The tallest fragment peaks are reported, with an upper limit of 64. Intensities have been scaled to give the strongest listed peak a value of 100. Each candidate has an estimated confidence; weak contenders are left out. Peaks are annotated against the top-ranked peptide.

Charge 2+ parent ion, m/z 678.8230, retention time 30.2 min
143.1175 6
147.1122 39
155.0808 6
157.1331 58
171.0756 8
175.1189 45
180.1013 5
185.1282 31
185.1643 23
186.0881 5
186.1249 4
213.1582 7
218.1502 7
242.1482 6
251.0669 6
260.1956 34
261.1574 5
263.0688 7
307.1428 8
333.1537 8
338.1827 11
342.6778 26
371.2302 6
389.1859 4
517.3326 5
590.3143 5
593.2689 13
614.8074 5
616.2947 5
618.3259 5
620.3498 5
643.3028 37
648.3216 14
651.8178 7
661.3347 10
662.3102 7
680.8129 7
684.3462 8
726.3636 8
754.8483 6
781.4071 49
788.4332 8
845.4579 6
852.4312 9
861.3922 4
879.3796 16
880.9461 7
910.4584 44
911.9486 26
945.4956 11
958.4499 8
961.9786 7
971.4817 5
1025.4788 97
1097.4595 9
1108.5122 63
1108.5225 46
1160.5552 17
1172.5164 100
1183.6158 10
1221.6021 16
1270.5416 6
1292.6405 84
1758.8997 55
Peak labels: 147.1122 is y1+ +K, 260.1956 is y2+ +L, 517.3326 is y4+ +KE, 781.4071 is y6+ +TM[+31.9898], 910.4584 is y7+ +E, 1025.4788 is y8+ +D, 1172.5164 is y9+ +M[+15.9949], 643.3028 is y10++ +L, 185.1282 is b2+ +AL, 371.2302 is y3-H2O+, 1108.5122 is y9-CH4SO+, 1221.6021 is y10-CH4SO+, 157.1331 is a2+, 263.0688 is internal-M[+15.9949]D
Proposed peptide: ALM[+15.9949]DETM[+31.9898]KELK
Est. probability: 90%
Other candidates: none in contention
Monoisotopic mass: 1355.6313 Da | Precursor mass error: +0.1 ppm | Share of listed intensity explained: 48% | Backbone bonds with an ion: 8 of 10 | From protein: Apolipoprotein E (APOE, P02649) | Protein's organism: Homo sapiens | Neutral mass: 1355.631 Da | Stretches of unproven order: T6-M7, K8-E9

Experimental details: Sample: Homo sapiens. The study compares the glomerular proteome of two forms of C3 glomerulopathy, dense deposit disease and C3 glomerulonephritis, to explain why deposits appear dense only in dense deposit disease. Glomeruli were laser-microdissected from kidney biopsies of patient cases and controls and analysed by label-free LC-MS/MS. The sample: material: laser-microdissected glomeruli (FFPE kidney biopsy); clinical group: dense deposit disease. Digestion: trypsin.